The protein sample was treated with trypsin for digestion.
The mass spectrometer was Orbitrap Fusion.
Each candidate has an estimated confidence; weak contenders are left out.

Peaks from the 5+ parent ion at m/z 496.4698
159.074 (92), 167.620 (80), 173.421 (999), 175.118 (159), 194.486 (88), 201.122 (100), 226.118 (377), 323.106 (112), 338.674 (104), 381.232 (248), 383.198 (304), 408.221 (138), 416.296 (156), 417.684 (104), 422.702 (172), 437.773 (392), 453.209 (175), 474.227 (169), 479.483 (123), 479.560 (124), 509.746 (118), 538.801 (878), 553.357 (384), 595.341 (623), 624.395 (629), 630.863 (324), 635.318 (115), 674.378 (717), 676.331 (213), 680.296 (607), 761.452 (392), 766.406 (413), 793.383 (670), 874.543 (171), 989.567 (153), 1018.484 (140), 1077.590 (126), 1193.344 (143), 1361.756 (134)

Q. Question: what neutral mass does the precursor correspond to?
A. M = (m/z − 1.00728) × 5 = 2477.313 Da.

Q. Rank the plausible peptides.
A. AAGHLDDLPGALSALSDLHAHKLR [confident]

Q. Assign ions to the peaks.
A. y9^2+ = 538.801; y12^2+ = 674.378; b8 = 793.383; y5 = 624.395; y10^2+ = 595.341; b7 = 680.296; y7^2+ = 437.773; y6 = 761.452; y4 = 553.357; internal PGA = 226.118; y11^2+ = 630.863; y6^2+ = 381.232; internal SDLH = 453.209; y7 = 874.543; b10^2+ = 474.227; y1 = 175.118; y3 = 416.296; y8 = 989.567; b11 = 1018.484; b11^2+ = 509.746; internal LS = 201.122

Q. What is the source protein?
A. Hemoglobin subunit alpha (Hba, P01942), residues 70 to 93 (other genes whose proteins hold it: 7).